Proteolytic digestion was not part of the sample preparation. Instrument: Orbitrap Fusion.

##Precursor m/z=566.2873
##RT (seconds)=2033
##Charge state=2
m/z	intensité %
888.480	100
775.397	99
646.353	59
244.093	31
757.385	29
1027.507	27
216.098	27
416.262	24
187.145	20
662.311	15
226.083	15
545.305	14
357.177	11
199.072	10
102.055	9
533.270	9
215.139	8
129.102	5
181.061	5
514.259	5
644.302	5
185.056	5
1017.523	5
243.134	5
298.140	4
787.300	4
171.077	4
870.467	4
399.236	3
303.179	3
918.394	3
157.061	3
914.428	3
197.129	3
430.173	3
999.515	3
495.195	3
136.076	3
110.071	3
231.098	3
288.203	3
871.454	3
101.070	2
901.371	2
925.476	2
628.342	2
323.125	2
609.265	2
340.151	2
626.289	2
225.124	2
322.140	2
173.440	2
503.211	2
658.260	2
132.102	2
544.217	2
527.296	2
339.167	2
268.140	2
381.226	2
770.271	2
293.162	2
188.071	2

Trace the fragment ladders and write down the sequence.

Precursor neutral mass is 1130.560 Da (m/z 566.2873, charge state 2+).

The y series goes from the C-terminus, and its starting value is water plus a proton (19.018):
y1 132.102: +113.084 = L/I
y2 288.203: +156.101 = R
y3 416.262: +128.059 = Q
y4 545.305: +129.043 = E
y5 646.353: +101.048 = T
y6 775.397: +129.044 = E
y7 888.480: +113.083 = L/I
y8 1017.523: +129.043 = E
MH+ minus the last y ion: 114.04 = N

b fragments, read from the N-terminus, starting with one proton (1.007):
b2 244.093: +243.086 = maybe D + Q, or E + N, or G + W; order not shown
b3 357.177: +113.084 = L/I

The matching sequence is NELETEQRL, which has a calculated mass of 1130.557 Da. The steps do not tell L from I, so the letters chosen there are not shown by the ladders.

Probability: 0.99
Peak assignments:
101.070 Q immonium
102.055 E immonium
132.102 y1
215.139 int. EL-CO
216.098 a2
225.124 int. EL-H2O
226.083 b2-H2O
231.098 int. ET
243.134 int. EL
244.093 b2
288.203 y2
339.167 b3-H2O
340.151 b3-NH3
357.177 b3
399.236 y3-NH3
416.262 y3
527.296 y4-H2O
545.305 y4
628.342 y5-H2O
646.353 y5
757.385 y6-H2O
775.397 y6
870.467 y7-H2O
871.454 y7-NH3
888.480 y7
999.515 y8-H2O
1017.523 y8